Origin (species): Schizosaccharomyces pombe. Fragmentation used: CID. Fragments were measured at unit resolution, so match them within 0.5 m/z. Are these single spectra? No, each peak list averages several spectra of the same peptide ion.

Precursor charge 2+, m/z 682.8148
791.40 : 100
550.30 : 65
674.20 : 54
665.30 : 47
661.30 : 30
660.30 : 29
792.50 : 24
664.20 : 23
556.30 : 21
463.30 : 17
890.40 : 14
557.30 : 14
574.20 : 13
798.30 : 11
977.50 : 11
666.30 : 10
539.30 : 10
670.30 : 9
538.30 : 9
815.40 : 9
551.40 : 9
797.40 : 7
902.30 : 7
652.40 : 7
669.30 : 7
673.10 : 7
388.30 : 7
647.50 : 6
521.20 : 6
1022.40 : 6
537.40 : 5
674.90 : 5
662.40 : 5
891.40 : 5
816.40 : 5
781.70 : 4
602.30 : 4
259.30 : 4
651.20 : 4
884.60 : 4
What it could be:
1. SGENSVIQSC[+57.0215]QR: good, 90%
Modifications: carbamidomethylation on C10; Monoisotopic mass: 1363.6150 Da; Matched intensity: 74%; Protein match: Vesicle transport v-SNARE protein vti1 (vti1, P78768); Species: Schizosaccharomyces pombe; Residues the ladder does not order: S1-N4, I7-Q8, C10-R12
Ions assigned: 388.30 -> b4; 463.30 -> y3; 537.40 -> y9-H2O^2; 550.30 -> y4; 551.40 -> y4+i; 556.30 -> b6-H2O; 574.20 -> b6; 660.30 -> y5-H2O; 661.30 -> y5-NH3; 662.40 -> y5-NH3+i; 669.30 -> b7-H2O; 670.30 -> b7-NH3; 674.20 -> parent-H2O^2; 791.40 -> y6; 792.50 -> y6+i; 797.40 -> b8-H2O; 798.30 -> b8-NH3; 815.40 -> b8; 816.40 -> b8+i; 884.60 -> b9-H2O; 890.40 -> y7; 891.40 -> y7+i; 902.30 -> b9; 977.50 -> y8